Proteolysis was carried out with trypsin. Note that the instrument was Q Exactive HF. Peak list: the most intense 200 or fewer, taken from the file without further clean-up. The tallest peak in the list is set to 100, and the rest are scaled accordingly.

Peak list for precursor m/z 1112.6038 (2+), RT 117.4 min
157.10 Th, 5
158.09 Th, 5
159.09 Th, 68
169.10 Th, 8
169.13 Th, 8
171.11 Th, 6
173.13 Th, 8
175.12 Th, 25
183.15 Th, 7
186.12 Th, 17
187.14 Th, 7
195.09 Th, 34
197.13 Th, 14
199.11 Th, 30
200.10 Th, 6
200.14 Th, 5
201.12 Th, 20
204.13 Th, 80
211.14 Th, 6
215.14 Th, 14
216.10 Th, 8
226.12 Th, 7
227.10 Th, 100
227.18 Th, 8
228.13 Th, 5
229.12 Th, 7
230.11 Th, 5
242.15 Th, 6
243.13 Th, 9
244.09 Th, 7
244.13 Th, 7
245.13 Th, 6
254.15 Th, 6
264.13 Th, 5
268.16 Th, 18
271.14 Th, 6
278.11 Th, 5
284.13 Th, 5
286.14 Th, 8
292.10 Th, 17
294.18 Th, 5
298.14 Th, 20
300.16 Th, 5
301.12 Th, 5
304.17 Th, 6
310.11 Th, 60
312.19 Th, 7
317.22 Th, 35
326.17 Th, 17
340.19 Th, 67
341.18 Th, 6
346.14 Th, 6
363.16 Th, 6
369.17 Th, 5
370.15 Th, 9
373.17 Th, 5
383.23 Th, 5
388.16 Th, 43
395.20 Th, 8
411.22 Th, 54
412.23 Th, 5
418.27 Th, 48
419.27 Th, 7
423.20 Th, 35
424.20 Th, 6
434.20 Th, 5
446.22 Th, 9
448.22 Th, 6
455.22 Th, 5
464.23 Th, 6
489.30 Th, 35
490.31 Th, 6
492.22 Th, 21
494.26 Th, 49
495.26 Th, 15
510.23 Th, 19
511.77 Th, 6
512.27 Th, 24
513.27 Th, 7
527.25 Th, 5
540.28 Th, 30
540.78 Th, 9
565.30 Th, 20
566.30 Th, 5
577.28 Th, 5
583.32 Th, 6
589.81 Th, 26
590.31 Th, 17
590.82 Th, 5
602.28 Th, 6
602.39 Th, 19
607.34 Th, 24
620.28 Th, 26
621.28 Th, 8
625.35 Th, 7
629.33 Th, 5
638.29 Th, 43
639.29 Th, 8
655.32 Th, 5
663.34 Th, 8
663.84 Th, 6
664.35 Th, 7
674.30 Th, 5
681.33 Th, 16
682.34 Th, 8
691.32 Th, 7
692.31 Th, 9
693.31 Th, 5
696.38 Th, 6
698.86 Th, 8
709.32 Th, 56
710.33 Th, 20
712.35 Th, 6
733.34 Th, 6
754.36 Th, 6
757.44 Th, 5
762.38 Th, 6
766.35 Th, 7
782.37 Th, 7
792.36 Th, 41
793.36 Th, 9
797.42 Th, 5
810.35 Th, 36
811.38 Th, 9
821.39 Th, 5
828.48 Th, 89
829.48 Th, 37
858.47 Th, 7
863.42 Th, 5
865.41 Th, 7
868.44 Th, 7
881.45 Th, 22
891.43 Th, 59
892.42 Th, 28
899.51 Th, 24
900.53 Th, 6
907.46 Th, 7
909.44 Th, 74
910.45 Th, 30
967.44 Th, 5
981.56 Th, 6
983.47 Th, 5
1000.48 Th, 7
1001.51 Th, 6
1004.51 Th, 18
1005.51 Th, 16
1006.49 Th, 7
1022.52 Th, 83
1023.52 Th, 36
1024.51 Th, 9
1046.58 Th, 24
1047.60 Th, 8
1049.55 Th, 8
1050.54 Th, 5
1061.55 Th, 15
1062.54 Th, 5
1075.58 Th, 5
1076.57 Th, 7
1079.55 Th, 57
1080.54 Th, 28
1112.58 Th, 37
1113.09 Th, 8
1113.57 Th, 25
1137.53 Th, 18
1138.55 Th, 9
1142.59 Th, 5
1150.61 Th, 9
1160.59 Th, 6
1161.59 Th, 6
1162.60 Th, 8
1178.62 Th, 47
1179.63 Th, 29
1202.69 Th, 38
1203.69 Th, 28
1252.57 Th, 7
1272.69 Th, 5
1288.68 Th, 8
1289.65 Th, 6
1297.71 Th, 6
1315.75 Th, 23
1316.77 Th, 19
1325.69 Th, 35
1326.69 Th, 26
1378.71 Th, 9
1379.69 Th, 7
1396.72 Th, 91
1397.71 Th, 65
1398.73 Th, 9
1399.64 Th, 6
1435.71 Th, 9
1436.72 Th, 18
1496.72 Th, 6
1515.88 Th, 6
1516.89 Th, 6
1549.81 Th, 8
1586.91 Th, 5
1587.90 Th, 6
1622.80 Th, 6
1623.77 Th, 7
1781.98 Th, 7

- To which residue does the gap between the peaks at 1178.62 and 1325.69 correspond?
  The gap amounts to 147.07; the matching residue is phenylalanine (F) at residue mass 147.07.

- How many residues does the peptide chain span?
  Its length is 22 residues.

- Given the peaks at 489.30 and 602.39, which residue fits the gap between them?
  The gap equals 113.09 and corresponds to leucine or isoleucine (L/I), which has a residue mass of 113.08.

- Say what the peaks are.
  - 204.13: y2
- 317.22: y3
- 418.27: y4
- 489.30: y5
- 602.39: y6
- 828.48: y8
- 899.51: y9
- 1046.58: y10
- 1202.69: y12
- 1315.75: y13
- 1515.88: y15
- 1586.91: y16
- 195.09: b2
- 310.11: b3
- 423.20: b4
- 510.23: b5
- 638.29: b6
- 709.32: b7
- 909.44: b9
- 1022.52: b10
- 1079.55: b11
- 540.28: b11 2+
- 1178.62: b12
- 589.81: b12 2+
- 1325.69: b13
- 663.34: b13 2+
- 1396.72: b14
- 698.86: b14 2+
- 1622.80: b16
- 868.44: b17 2+
- 186.12: y2-H2O
- 292.10: b3-H2O
- 492.22: b5-H2O
- 620.28: b6-H2O
- 691.32: b7-H2O
- 692.31: b7-NH3
- 792.36: b8-H2O
- 891.43: b9-H2O
- 892.42: b9-NH3
- 1004.51: b10-H2O
- 1061.55: b11-H2O
- 1160.59: b12-H2O
- 1378.71: b14-H2O
- 1379.69: b14-NH3
- 395.20: a4
- 681.33: a7
- 881.45: a9
- 1150.61: a12
- 157.10: int GV
- 169.10: int AP
- 171.11: int IG
- 173.13: int LS-CO
- 187.14: int TI-CO
- 197.13: int TI-H2O
- 199.11: int PE-CO
- 200.10: int QA
- 201.12: int LS
- 215.14: int TI
- 216.10: int SQ
- 227.10: int PE
- 229.12: int DL
- 243.13: int EL
- 286.14: int GDL
- 298.14: int APE
- 304.17: int GVF
- 340.19: int PEL
- 373.17: int GDLS
- 411.22: int APEL
- 512.27: int PELAT
- 625.35: int PELATI
- 412.23: int APEL isotope
- 419.27: y4 isotope
- 490.31: y5 isotope
- 513.27: int PELAT isotope
- 540.78: b11 2+ isotope
- 590.31: b12 2+ isotope
- 621.28: b6-H2O isotope
- 639.29: b6 isotope
- 663.84: b13 2+ isotope
- 682.34: a7 isotope
- 693.31: b7-NH3 isotope
- 710.33: b7 isotope
- 793.36: b8-H2O isotope
- 829.48: y8 isotope
- 910.45: b9 isotope
- 1005.51: b10-H2O isotope
- 1023.52: b10 isotope
- 1161.59: b12-H2O isotope
- 1162.60: b12-H2O 2nd isotope
- 1179.63: b12 isotope
- 1203.69: y12 isotope
- 1316.77: y13 isotope
- 1326.69: b13 isotope
- 1397.71: b14 isotope
- 1516.89: y15 isotope

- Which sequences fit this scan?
  HGDLSQATVIGVFAPELATIGK, 99%

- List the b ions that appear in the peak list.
  b2, b3, b4, b5, b6, b7, b9, b10, b11, b12, b13, b14, b16 and b17.

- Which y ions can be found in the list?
  y2, y3, y4, y5, y6, y8, y9, y10, y12, y13, y15 and y16.

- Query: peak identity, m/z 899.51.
  You are looking at y9 at m/z 899.51, which corresponds to the last 9 residues (APELATIGK), charge 1+.